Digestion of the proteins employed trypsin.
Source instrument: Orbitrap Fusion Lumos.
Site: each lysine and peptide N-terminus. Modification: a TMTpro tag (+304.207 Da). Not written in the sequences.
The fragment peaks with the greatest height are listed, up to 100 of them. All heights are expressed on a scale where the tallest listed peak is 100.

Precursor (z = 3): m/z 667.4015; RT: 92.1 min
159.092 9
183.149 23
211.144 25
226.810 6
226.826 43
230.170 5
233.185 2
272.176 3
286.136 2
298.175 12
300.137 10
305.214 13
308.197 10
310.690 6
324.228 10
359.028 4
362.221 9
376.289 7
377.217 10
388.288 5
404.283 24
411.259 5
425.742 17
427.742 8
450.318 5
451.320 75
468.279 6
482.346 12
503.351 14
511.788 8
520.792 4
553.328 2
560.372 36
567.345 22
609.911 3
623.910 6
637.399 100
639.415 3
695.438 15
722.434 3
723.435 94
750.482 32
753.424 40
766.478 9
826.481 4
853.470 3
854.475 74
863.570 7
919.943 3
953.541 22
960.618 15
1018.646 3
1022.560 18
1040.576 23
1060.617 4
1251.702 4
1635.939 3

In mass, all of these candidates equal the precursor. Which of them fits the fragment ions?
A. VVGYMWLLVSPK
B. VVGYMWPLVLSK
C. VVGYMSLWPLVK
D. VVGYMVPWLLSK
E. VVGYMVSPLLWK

It's E: VVGYMVSPLLWK.

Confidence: confident, 99%
Peak labels: 159.092 [imm W]; 183.149 [int(PL-CO)]; 211.144 [int(PL)]; 298.175 [int(SPL)]; 305.214 [cleaved tag]; 310.690 [y_2-NH3++]; 324.228 [int(PLL)]; 376.289 [a_1]; 404.283 [b_1]; 411.259 [int(SPLL)]; 451.320 [y_1]; 503.351 [b_2]; 560.372 [b_3]; 637.399 [y_2]; 695.438 [a_4]; 723.435 [b_4]; 750.482 [y_3]; 826.481 [a_5]; 854.475 [b_5]; 863.570 [y_4]; 953.541 [b_6]; 960.618 [y_5]; 1022.560 [b_7-H2O]; 1040.576 [b_7]